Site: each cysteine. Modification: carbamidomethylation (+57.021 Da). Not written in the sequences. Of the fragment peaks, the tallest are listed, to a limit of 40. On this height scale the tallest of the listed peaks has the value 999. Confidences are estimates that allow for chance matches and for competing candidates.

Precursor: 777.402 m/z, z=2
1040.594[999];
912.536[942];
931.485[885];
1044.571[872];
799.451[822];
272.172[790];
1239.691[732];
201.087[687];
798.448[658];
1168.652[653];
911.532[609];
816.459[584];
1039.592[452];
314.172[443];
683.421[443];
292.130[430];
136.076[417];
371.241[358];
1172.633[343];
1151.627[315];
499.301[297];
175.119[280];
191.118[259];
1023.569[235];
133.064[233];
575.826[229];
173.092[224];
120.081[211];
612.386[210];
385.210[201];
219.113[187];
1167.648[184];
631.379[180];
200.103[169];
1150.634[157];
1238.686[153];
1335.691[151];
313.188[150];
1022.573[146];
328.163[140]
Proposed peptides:
- AFYQLDGQTLIER (prob. 99%)
PTMs: none | Elemental formula: C70H108N18O22 | Theoretical neutral mass: 1552.7886 Da | Intensity explained: 31% | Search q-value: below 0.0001 | Species: Mycobacterium tuberculosis | Measured neutral mass: 1552.789 Da
Annotation:
mz,ion
175.12,y1
631.38,y5
816.46,y7
931.49,y8
1044.57,y9
1172.63,y10
1335.69,y11
219.11,b2
798.45,y7-H2O
191.12,a2
120.08,imm F
136.08,imm Y
Probable second peptide in the scan: AEIAQQLDALQVPR (2+), giving b2 201.09, y2 272.17, b3 314.17, y3 371.24, b4 385.21, y4 499.30, y5 612.39, y6 683.42, y8 911.53, y9 1039.59, y10 1167.65, y11 1238.69

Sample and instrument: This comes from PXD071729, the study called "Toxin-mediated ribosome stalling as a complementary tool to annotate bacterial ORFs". Sample source (organism): Mycobacterium tuberculosis H37Rv. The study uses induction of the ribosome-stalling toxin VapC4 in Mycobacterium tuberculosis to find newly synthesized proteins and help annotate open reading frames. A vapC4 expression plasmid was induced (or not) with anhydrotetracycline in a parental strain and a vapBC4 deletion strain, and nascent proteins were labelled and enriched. The enzyme used for digestion was trypsin. Run on Orbitrap Eclipse.